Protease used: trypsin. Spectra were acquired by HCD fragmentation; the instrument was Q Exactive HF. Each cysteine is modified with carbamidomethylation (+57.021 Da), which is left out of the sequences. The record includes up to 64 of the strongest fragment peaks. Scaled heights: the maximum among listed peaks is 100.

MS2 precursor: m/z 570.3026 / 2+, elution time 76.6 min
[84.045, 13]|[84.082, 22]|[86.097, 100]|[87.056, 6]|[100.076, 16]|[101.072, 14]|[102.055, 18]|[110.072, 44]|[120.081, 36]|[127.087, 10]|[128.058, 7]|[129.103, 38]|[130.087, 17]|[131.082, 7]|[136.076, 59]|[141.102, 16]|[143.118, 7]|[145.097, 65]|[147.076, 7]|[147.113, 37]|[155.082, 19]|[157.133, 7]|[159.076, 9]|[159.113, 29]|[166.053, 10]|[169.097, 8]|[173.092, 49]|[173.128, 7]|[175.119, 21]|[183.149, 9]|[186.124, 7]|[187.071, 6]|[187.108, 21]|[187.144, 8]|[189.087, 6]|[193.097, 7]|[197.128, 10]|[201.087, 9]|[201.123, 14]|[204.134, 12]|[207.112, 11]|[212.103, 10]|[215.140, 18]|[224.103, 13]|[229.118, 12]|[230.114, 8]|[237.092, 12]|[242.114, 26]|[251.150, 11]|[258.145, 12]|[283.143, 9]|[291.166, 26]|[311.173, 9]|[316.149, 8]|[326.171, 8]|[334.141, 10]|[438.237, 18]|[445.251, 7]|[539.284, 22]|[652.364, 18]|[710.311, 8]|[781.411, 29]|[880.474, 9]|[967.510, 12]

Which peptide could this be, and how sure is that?
ATSVEITFSGK
Estimated confidence: very strong
Close rivals: none in contention

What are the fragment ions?
m/z 84.045: Imm-E-H2O
m/z 84.082: Imm-K-NH3
m/z 86.097: Imm-L/I
m/z 102.055: Imm-E
m/z 120.081: Imm-F
m/z 129.103: y1-H2O
m/z 130.087: y1-NH3
m/z 145.097: a2
m/z 147.113: y1
m/z 155.082: b2-H2O
m/z 173.092: b2
m/z 186.124: y2-H2O
m/z 187.108: y2-NH3
m/z 187.144: int IT-CO
m/z 189.087: int TS
m/z 197.128: int IT-H2O
m/z 201.123: int VE-CO
m/z 204.134: y2
m/z 215.140: int IT
m/z 229.118: int VE
m/z 242.114: b3-H2O
m/z 291.166: y3
m/z 316.149: int SVE
m/z 438.237: y4
m/z 539.284: y5
m/z 652.364: y6
m/z 781.411: y7
m/z 880.474: y8
m/z 967.510: y9

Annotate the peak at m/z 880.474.
That's y8 at m/z 880.474, in other words the last 8 residues (VEITFSGK), charge 1+.

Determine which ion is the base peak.
The peak at m/z 86.097 belongs to Imm-L/I, i.e. the immonium ion of leucine or isoleucine.